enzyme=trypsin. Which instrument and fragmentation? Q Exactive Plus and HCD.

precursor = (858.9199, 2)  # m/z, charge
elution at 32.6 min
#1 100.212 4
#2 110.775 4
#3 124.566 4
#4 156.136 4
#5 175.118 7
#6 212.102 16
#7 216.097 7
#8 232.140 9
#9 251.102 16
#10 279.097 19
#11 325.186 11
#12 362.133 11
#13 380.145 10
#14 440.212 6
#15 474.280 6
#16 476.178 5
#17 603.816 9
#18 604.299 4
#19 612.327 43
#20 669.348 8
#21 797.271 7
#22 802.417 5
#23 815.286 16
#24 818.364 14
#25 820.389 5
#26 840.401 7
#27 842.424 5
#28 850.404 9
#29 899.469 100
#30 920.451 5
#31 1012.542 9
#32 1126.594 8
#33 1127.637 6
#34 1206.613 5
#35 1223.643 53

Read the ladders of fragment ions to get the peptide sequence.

A precursor at m/z 858.9199 with charge 2+ means a neutral mass of 1715.825 Da.

y series, read from the C-terminus, starting from water plus a proton (19.018):
y1 175.118: +156.100 = R
y2 232.140: +57.022 = G
y ion 474.280: +242.140 = maybe E + L/I, or K + N; order not shown
y ion 802.417: +328.137 = a gap, not read here
y ion 899.469: +97.052 = P
y ion 1012.542: +113.073 = L/I
y ion 1126.594: +114.052 = N
y ion 1223.643: +97.049 = P
Spacing between the final y ion and MH+: 493.19 = a gap, not read here

b ions: N-terminus first, starting mass one proton (1.007):
b2 279.097: +278.090 = maybe D + Y, or F + M, or M + M(+15.99); order not shown
b3 380.145: +101.048 = T
b ion 818.364: +438.219 = a gap, not read here

Across the two ladders, b 380.145 to the complement of y 1223.643: 114.05 = N

These singly charged ions give only part of the sequence: <gap 278.090>TNPNLP<gap 328.137><gap 242.140>GR. Read L as L or I.

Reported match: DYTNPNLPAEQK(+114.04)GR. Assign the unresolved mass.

278.090 = DY (calculated 278.090)
328.137 = AEQ (calculated 328.138)
242.140 = K(+114.04) (calculated 242.138)
The peptide's calculated mass is 1715.823 Da.

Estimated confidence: 0.99
Labelled peaks:
175.118,y1
212.102,internal NP
216.097,internal TN
232.140,y2
251.102,a2
279.097,b2
325.186,internal PNL
362.133,b3-H2O
380.145,b3
474.280,y3
476.178,b4-H2O
603.816,y10-NH3(2+)
612.327,y10(2+)
669.348,y11(2+)
802.417,y6
818.364,b7
850.404,prec-NH3(2+)
899.469,y7
1012.542,y8
1126.594,y9
1206.613,y10-NH3
1223.643,y10